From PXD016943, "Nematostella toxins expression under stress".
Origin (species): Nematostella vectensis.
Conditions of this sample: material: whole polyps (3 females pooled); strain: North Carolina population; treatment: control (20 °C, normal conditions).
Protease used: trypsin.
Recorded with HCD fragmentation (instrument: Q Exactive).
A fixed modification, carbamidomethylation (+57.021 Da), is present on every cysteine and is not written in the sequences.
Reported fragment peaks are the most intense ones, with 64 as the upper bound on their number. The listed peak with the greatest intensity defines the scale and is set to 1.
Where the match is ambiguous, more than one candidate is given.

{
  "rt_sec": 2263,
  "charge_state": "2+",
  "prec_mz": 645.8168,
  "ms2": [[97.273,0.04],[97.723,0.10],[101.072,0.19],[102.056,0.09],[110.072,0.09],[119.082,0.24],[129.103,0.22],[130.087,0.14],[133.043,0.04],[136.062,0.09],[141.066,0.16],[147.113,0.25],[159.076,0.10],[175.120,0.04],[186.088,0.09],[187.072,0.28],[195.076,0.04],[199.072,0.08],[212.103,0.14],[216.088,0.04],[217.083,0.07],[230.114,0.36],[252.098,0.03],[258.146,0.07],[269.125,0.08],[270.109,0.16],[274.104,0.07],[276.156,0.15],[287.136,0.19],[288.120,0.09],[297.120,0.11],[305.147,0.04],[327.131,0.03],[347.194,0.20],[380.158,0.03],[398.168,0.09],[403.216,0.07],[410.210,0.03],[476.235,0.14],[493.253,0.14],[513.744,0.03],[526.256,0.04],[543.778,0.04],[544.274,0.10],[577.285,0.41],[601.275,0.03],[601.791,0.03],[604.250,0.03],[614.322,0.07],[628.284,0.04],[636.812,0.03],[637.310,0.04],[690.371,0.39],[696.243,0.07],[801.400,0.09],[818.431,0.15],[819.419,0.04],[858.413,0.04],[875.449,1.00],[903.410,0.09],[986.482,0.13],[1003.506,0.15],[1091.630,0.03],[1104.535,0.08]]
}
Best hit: ADTQGQLTEAEK
Estimated confidence: very high, 99%
PTMs: none
Formula: C52H87N15O23
Intensity explained: 75%
Cleavages seen: 10 of 11
Protein match: Tropomyosin (NEMVEDRAFT_v1g237239, Q6S5G5)
Organism: Nematostella vectensis
Neutral mass: 1289.619 Da
Peptide ends: one end was not made by the enzyme
Stretches of unproven order: A1-D2
Labelled peaks:
101.072: Q immonium
102.056: E immonium
129.103: y(1)-H2O
130.087: y(1)-NH3
147.113: y(1)
159.076: a(2)
186.088: int. QG
187.072: b(2)
199.072: int. DT-H2O
212.103: int. TQ-H2O
217.083: int. DT
230.114: int. TQ
258.146: y(2)-H2O
269.125: int. TQG-H2O
270.109: b(3)-H2O
276.156: y(2)
287.136: int. TQG
288.120: b(3)
347.194: y(3)
398.168: b(4)-H2O
476.235: y(4)
493.253: y(9)-H2O++
543.778: y(10)-H2O++
544.274: y(10)-NH3++
577.285: y(5)
636.812: parent-H2O++
637.310: parent-H2O++ iso1
690.371: y(6)
801.400: y(7)-NH3
818.431: y(7)
875.449: y(8)
986.482: y(9)-NH3
1003.506: y(9)